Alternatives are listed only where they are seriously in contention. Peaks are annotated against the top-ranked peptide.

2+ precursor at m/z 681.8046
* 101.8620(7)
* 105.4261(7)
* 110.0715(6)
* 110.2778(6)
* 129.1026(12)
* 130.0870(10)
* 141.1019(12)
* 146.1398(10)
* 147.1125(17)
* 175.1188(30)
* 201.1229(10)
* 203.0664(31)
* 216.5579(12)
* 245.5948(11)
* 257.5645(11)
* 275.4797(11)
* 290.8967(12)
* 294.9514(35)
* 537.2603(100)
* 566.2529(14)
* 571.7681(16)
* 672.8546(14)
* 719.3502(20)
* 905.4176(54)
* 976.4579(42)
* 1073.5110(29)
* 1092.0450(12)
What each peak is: y1 = 147.1125; y6 = 719.3502; y8 = 905.4176; y9 = 976.4579; y10 = 1073.5110; y10^2 = 537.2603; b2 = 203.0664; y1-H2O = 129.1026; y1-NH3 = 130.0870; y11-H2O^2 = 571.7681; int(SI) = 201.1229
Match: SDSPAGENESIEK
Certainty: very high, 99%
Modifications: none | Chemical formula: C54H87N15O26 | Theoretical neutral mass: 1361.5947 Da | Error: -0.0 ppm | Matched intensity: 62% | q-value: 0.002

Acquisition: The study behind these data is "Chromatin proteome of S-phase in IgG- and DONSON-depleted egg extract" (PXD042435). Sample: Xenopus laevis. Sample details: material: egg extract replicating chromatin; fraction: band 04. Proteolytic enzyme: trypsin. The instrument was Orbitrap Fusion Lumos.